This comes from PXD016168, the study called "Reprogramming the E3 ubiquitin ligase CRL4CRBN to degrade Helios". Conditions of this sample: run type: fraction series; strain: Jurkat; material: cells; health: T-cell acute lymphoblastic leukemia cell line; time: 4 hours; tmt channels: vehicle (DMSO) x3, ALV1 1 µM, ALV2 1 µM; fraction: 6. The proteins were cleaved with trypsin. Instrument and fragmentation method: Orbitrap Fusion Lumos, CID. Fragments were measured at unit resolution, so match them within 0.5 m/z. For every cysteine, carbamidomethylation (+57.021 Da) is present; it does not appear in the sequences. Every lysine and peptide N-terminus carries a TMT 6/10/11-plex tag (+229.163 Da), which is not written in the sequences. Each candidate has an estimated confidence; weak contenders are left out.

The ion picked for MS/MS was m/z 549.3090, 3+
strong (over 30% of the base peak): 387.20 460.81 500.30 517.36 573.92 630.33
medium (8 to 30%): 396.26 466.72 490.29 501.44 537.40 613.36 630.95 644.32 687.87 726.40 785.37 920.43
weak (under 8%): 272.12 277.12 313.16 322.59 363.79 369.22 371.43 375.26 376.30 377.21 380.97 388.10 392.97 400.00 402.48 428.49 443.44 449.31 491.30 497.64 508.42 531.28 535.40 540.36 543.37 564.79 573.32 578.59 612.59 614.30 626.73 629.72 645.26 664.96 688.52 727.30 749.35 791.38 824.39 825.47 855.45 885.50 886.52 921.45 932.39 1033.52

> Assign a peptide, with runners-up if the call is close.
* ASGQAFELILS[Formyl]PR (confidence 0.90)

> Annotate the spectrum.
272.12 -> y2 | 387.20 -> y3 | 500.30 -> y4 | 613.36 -> y5 | 726.40 -> y6 | 363.79 -> y6++ | 855.45 -> y7 | 537.40 -> y9++ | 573.32 -> b4 | 644.32 -> b5 | 791.38 -> b6 | 396.26 -> b6++ | 920.43 -> b7 | 460.81 -> b7++ | 1033.52 -> b8 | 517.36 -> b8++ | 573.92 -> b9++ | 687.87 -> b11++ | 630.33 -> b10++ or y11++ | 501.44 -> y4 M+1 | 614.30 -> y5 M+1 | 645.26 -> b5 M+1 | 727.30 -> y6 M+1 | 921.45 -> b7 M+1

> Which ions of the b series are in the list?
b4, b5, b6, b7, b8, b9 and b11.

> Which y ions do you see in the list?
y2, y3, y4, y5, y6, y7 and y9.